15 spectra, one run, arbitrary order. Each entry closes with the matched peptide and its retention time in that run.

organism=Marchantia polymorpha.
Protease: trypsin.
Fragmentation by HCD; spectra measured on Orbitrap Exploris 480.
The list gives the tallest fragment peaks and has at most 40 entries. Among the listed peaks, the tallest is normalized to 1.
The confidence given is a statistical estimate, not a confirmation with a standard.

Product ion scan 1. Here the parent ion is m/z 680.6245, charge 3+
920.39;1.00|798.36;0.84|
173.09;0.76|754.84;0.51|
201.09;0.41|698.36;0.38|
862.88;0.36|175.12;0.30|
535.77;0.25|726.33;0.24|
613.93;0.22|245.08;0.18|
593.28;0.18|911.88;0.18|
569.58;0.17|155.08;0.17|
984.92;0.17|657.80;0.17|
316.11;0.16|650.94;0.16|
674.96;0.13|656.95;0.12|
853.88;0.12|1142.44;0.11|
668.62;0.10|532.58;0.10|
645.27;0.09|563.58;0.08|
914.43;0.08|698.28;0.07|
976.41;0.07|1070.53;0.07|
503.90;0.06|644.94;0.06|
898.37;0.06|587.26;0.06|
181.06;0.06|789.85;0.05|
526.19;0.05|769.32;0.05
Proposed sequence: AEDESGHEDRTDSGHIER (0.99)
Ion assignments:
920.39	y16(2+)
798.36	y14(2+)
173.09	a2
754.84	y13(2+)
201.09	b2
698.36	y6
862.88	y15(2+)
175.12	y1
535.77	y9(2+)
726.33	y12(2+)
613.93	y16(3+)
245.08	int(ED)
593.28	y10(2+)
911.88	y16-NH3(2+)
984.92	y17(2+)
657.80	y11(2+)
316.11	b3
656.95	y17(3+)
853.88	y15-H2O(2+)
914.43	y8
1070.53	y9
789.85	y14-NH3(2+)
Eluted at 17.4 min

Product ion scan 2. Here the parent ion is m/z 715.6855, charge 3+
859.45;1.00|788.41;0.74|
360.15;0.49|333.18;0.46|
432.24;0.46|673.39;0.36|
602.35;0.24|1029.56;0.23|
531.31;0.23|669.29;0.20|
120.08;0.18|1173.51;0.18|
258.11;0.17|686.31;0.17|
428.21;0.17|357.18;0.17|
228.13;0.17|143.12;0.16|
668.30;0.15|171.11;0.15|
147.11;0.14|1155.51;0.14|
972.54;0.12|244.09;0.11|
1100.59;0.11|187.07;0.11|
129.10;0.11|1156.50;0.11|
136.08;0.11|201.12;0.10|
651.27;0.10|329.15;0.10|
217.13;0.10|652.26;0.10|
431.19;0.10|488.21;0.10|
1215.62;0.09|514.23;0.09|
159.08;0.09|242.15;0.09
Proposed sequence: LNNEGGTPFDAGLADAAVVGEK (0.99)
Ion assignments:
859.45	y9
788.41	y8
360.15	int(PFD)
333.18	y3
432.24	y4
673.39	y7
602.35	y6
1029.56	y11
531.31	y5
669.29	b7-NH3
120.08	imm(F)
1173.51	b12
258.11	int(ADA)
686.31	b7
357.18	int(DAGL)
228.13	b2
143.12	int(GL-CO)
668.30	b7-H2O
171.11	int(GL)
147.11	y1
1155.51	b12-H2O
972.54	y10
244.09	int(NE)
1100.59	y12
187.07	int(EG)
129.10	y1-H2O
1156.50	b12-NH3
329.15	int(ADAA)
431.19	int(PFDA)
488.21	int(PFDAG)
1215.62	y13
159.08	int(GT)
242.15	int(AGL)
Eluted at 92.5 min

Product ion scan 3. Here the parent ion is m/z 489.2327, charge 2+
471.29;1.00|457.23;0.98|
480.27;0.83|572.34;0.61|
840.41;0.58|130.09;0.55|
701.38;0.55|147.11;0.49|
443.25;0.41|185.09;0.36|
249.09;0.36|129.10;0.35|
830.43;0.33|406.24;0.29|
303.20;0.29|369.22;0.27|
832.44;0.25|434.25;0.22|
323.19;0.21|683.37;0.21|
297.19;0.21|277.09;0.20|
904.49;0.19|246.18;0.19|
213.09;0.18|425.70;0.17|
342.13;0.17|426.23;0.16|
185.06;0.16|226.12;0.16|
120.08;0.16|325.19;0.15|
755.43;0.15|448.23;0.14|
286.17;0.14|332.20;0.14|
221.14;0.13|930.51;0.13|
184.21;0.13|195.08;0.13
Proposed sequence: M[Oxidation]EETPAGVK (0.99)
Ion assignments:
471.29	y5
457.23	precursor-CH4SO(2+)
572.34	y6
130.09	y1-NH3
701.38	y7
147.11	y1
249.09	a2
129.10	y1-H2O
830.43	y8
303.20	y3
683.37	y7-H2O
277.09	b2
246.18	y2
213.09	b2-CH4SO
342.13	b3-CH4SO
226.12	int(PAG)
325.19	int(PAGV)
286.17	y3-NH3
Eluted at 23.1 min

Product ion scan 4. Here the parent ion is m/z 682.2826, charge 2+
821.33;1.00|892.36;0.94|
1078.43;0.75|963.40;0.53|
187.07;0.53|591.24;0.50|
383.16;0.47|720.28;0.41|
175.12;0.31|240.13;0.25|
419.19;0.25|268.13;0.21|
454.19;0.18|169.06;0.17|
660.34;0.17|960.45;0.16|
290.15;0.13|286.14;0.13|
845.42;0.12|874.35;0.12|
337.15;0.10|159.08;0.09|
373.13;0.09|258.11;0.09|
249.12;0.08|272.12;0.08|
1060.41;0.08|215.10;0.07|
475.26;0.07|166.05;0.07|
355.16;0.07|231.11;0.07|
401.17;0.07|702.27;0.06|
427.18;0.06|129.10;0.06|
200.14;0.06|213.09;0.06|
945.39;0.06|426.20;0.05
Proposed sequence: EGVDAATEGDEDR (0.99)
Ion assignments:
821.33	y7
892.36	y8
1078.43	y10
963.40	y9
187.07	b2
591.24	y5
383.16	b4-H2O
720.28	y6
175.12	y1
419.19	y3
268.13	b3-H2O
454.19	b5-H2O
169.06	b2-H2O
290.15	y2
286.14	b3
874.35	y8-H2O
159.08	a2
258.11	int(DAA)
272.12	int(GVD)
1060.41	y10-H2O
215.10	int(VD)
401.17	b4
702.27	y6-H2O
Eluted at 32.8 min

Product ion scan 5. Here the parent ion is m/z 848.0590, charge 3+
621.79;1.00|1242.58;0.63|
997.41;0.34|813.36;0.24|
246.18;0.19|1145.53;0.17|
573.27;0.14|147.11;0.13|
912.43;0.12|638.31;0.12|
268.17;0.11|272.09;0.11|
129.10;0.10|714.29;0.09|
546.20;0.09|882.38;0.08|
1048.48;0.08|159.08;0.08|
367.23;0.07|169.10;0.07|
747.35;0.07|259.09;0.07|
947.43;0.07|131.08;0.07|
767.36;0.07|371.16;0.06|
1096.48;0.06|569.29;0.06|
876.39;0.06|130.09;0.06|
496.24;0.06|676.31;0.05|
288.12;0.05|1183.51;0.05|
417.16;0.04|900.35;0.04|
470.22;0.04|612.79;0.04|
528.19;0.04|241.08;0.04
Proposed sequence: SAEEEPAVVSDSVPPTAEAAEDDVK (0.99)
Ion assignments:
621.79	y12(2+)
1242.58	y12
813.36	b8
246.18	y2
1145.53	y11
573.27	y11(2+)
147.11	y1
912.43	b9
268.17	int(PAV)
129.10	y1-H2O
714.29	b7
546.20	b5
1048.48	y10
159.08	b2
367.23	int(PAVV)
169.10	int(PA)
747.35	y7
259.09	int(EE)
947.43	y9
131.08	a2
1096.48	b11-H2O
569.29	int(PAVVSD)
876.39	y8
130.09	y1-NH3
496.24	int(PPTAE)
676.31	y6
288.12	b3
1183.51	b12-H2O
417.16	b4
470.22	int(PTAEA)
612.79	y12-H2O(2+)
528.19	b5-H2O
241.08	int(EE-H2O)
Eluted at 76.9 min

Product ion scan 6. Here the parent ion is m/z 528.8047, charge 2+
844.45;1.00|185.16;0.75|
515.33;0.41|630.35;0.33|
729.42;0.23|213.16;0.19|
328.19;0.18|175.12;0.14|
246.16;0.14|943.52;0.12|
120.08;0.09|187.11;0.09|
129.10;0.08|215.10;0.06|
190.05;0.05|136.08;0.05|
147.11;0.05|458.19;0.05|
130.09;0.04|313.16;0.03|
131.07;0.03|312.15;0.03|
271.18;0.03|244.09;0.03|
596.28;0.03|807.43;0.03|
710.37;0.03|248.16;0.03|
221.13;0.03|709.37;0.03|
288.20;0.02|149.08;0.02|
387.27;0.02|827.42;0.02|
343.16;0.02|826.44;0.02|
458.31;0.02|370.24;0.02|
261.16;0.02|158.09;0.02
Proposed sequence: LVDVDGAVLR (0.99)
Ion assignments:
844.45	y8
185.16	a2
515.33	y5
630.35	y6
729.42	y7
213.16	b2
328.19	b3
175.12	y1
943.52	y9
187.11	int(VD-CO)
215.10	int(VD)
271.18	y2-NH3
244.09	int(DGA)
288.20	y2
387.27	y3
827.42	y8-NH3
343.16	int(VDGA)
826.44	y8-H2O
458.31	y4
370.24	y3-NH3
158.09	y1-NH3
Eluted at 69.3 min

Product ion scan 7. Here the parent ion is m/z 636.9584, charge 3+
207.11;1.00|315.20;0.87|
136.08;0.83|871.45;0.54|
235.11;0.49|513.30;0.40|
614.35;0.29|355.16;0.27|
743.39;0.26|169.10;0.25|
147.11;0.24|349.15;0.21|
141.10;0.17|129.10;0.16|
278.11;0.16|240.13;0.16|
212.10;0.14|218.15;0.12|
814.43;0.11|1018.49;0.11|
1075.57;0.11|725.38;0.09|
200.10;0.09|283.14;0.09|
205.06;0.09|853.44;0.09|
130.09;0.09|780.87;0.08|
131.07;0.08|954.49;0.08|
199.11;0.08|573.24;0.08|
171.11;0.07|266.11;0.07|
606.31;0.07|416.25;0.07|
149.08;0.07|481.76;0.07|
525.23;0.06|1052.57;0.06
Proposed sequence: AYNPAADSTM[Oxidation]GAETPTPAK (0.99)
Ion assignments:
207.11	a2
315.20	y3
136.08	imm(Y)
871.45	y9
235.11	b2
513.30	y5
614.35	y6
355.16	int(PAAD)
743.39	y7
169.10	int(PA)
147.11	y1
349.15	b3
141.10	int(PA-CO)
129.10	y1-H2O
278.11	int(YN)
240.13	int(PAA)
212.10	int(NP)
218.15	y2
814.43	y8
1018.49	y10
725.38	y7-H2O
283.14	int(NPA)
205.06	int(M[Oxidation]G)
853.44	y9-H2O
130.09	y1-NH3
780.87	y16(2+)
954.49	y10-CH4SO
199.11	int(TP)
171.11	int(TP-CO)
416.25	y4
Eluted at 47.0 min

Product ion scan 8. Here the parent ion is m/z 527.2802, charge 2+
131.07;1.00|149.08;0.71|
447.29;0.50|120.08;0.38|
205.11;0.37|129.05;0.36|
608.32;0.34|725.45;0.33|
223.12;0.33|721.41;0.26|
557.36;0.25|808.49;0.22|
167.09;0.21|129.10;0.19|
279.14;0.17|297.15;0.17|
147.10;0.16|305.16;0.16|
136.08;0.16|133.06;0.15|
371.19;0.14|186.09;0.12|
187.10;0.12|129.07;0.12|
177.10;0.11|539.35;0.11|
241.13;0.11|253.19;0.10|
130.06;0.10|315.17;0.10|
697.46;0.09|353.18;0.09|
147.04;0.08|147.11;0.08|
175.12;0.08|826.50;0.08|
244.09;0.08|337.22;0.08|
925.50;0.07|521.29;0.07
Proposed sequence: AGGFLSSSSIK (0.99)
Ion assignments:
120.08	imm(F)
608.32	y6
721.41	y7
129.10	y1-H2O
186.09	b3
129.07	b2
147.11	y1
925.50	y9
521.29	y5
Eluted at 58.1 min

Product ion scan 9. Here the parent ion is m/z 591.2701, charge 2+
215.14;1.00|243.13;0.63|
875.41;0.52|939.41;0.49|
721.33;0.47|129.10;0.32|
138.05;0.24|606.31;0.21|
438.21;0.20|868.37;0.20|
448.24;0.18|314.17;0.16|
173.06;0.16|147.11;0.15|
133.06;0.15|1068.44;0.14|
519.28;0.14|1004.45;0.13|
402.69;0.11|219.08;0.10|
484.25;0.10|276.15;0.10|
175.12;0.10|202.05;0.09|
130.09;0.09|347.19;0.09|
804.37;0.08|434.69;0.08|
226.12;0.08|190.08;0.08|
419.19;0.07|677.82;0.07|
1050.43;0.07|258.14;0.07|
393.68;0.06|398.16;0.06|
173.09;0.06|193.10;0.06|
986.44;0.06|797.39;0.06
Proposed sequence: LEAM[Oxidation]DSATAEK (0.99)
Ion assignments:
215.14	a2
243.13	b2
875.41	y9-CH4SO
939.41	y9
721.33	y7
129.10	y1-H2O
606.31	y6
868.37	y8
448.24	y4
314.17	b3
147.11	y1
1068.44	y10
519.28	y5
1004.45	y10-CH4SO
402.69	y8-CH4SO(2+)
219.08	int(AM[Oxidation])
276.15	y2
130.09	y1-NH3
347.19	y3
804.37	y8-CH4SO
434.69	y8(2+)
1050.43	y10-H2O
258.14	y2-H2O
173.09	int(AT)
Eluted at 23.3 min

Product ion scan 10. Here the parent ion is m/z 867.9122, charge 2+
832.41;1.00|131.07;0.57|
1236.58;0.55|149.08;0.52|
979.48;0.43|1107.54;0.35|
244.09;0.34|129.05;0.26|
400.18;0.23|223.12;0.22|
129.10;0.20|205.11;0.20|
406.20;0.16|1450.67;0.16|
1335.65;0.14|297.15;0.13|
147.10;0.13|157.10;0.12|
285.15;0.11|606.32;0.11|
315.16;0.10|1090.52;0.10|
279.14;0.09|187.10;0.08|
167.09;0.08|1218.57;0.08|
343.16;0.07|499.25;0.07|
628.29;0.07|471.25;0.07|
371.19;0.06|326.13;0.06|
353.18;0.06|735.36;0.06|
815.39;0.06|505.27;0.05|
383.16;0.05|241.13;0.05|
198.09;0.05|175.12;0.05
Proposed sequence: GVQDVEQFPETVGSSR (0.99)
Ion assignments:
832.41	y8
1236.58	y11
979.48	y9
1107.54	y10
244.09	int(QD)
400.18	b4
129.10	a2
406.20	y4
1450.67	y13
1335.65	y12
157.10	b2
285.15	b3
606.32	y6
1090.52	y10-NH3
1218.57	y11-H2O
343.16	int(VQD)
499.25	b5
628.29	b6
471.25	a5
735.36	y7
815.39	y8-NH3
505.27	y5
383.16	b4-NH3
175.12	y1
Eluted at 72.3 min

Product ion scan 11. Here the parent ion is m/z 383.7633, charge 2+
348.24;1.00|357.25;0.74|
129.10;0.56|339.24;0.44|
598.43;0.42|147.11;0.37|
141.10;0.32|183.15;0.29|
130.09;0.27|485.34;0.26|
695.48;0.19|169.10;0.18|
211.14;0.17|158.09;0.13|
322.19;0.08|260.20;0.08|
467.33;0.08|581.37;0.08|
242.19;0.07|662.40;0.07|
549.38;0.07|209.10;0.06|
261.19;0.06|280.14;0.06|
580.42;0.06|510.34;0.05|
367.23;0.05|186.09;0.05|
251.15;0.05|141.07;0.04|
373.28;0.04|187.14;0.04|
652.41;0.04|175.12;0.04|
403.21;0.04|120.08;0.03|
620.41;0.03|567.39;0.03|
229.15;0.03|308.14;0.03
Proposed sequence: APLKPLK (0.99)
Ion assignments:
348.24	y6(2+)
357.25	y3
129.10	y1-H2O
339.24	y3-H2O
598.43	y5
147.11	y1
141.10	a2
183.15	int(PL-CO)
130.09	y1-NH3
485.34	y4
695.48	y6
169.10	b2
211.14	int(PL)
260.20	y2
467.33	y4-H2O
242.19	y2-H2O
549.38	int(PLKPL)
620.41	b6
Probably co-isolated: NAAHLLK, 2+, precursor 383.73. Ions: b2 186.09, y3 373.28, y4 510.34, y5 581.37, y6 652.41
Eluted at 21.1 min

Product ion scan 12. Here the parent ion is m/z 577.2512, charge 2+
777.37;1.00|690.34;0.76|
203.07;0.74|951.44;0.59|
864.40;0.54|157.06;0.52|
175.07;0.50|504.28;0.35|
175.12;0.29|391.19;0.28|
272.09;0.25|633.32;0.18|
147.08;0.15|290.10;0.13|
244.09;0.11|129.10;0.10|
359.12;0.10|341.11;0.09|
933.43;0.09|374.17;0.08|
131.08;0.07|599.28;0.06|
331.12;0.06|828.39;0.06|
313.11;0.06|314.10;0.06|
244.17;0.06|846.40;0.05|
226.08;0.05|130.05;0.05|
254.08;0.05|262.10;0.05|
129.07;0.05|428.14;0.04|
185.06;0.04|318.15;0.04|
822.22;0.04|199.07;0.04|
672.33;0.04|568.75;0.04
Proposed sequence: SDSSSGEISER (0.99)
Ion assignments:
777.37	y7
690.34	y6
203.07	b2
951.44	y9
864.40	y8
175.07	a2
504.28	y4
175.12	y1
391.19	y3
272.09	b3-H2O
633.32	y5
290.10	b3
359.12	b4-H2O
933.43	y9-H2O
374.17	y3-NH3
846.40	y8-H2O
262.10	a3
185.06	b2-H2O
672.33	y6-H2O
Eluted at 22.4 min

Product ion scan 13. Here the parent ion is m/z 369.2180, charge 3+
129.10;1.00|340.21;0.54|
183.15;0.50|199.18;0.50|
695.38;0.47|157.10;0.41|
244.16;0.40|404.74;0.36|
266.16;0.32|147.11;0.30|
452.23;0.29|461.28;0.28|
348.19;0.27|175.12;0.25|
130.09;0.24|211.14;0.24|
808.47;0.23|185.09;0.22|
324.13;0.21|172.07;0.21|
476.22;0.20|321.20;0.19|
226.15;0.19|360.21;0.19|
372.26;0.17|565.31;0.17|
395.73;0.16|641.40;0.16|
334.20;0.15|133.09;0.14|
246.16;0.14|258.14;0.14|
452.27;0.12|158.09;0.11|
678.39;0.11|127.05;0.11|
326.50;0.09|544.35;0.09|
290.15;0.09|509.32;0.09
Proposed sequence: SPLLGEHKPK (0.99)
Ion assignments:
129.10	y1-H2O
340.21	y9(3+)
695.38	y6
157.10	a2
244.16	y2
404.74	y7(2+)
147.11	y1
452.23	int(GEHK)
461.28	y8(2+)
348.19	y6(2+)
130.09	y1-NH3
808.47	y7
185.09	b2
324.13	int(GEH)
226.15	y2-H2O
372.26	y3
395.73	y7-H2O(2+)
452.27	y8-H2O(2+)
509.32	y4
Eluted at 21.1 min

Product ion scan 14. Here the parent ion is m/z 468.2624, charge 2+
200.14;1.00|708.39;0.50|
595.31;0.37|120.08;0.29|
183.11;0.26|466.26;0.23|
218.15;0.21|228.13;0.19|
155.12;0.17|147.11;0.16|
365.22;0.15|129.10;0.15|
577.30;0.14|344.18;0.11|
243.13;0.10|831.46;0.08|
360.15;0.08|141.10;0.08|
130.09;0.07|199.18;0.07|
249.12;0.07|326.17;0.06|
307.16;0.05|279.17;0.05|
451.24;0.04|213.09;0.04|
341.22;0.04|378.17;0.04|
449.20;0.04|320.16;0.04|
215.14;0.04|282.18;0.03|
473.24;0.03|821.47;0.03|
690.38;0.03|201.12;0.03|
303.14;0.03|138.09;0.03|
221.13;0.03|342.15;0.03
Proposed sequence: NLIETFAK (0.99)
Ion assignments:
200.14	a2
708.39	y6
595.31	y5
120.08	imm(F)
466.26	y4
218.15	y2
228.13	b2
147.11	y1
365.22	y3
129.10	y1-H2O
577.30	y5-H2O
344.18	int(IET)
243.13	int(IE)
360.15	int(ETF-H2O)
130.09	y1-NH3
249.12	int(TF)
326.17	int(IET-H2O)
341.22	b3
378.17	int(ETF)
449.20	int(ETFA)
320.16	int(TFA)
215.14	int(IE-CO)
821.47	y7
690.38	y6-H2O
201.12	y2-NH3
221.13	int(TF-CO)
Eluted at 73.8 min

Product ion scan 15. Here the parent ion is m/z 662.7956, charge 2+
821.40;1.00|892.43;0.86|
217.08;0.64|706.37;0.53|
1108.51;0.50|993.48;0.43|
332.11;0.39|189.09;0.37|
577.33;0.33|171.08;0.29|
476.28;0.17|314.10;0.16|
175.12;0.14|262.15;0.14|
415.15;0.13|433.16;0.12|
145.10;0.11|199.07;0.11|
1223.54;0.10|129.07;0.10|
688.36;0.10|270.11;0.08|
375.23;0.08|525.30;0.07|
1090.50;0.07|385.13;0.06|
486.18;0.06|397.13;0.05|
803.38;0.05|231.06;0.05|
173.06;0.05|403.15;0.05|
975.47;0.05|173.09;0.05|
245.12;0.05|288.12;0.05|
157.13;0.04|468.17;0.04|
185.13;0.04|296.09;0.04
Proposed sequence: TDDTADETTLSR (0.99)
Ion assignments:
821.40	y7
892.43	y8
217.08	b2
706.37	y6
1108.51	y10
993.48	y9
332.11	b3
189.09	a2
577.33	y5
476.28	y4
314.10	b3-H2O
175.12	y1
262.15	y2
415.15	b4-H2O
433.16	b4
145.10	int(TA-CO)
199.07	b2-H2O
1223.54	y11
688.36	y6-H2O
270.11	int(DTA-H2O)
375.23	y3
1090.50	y10-H2O
486.18	b5-H2O
803.38	y7-H2O
231.06	int(DD)
403.15	int(DDTA)
975.47	y9-H2O
173.09	int(TA)
245.12	y2-NH3
288.12	int(DTA)
Eluted at 37.5 min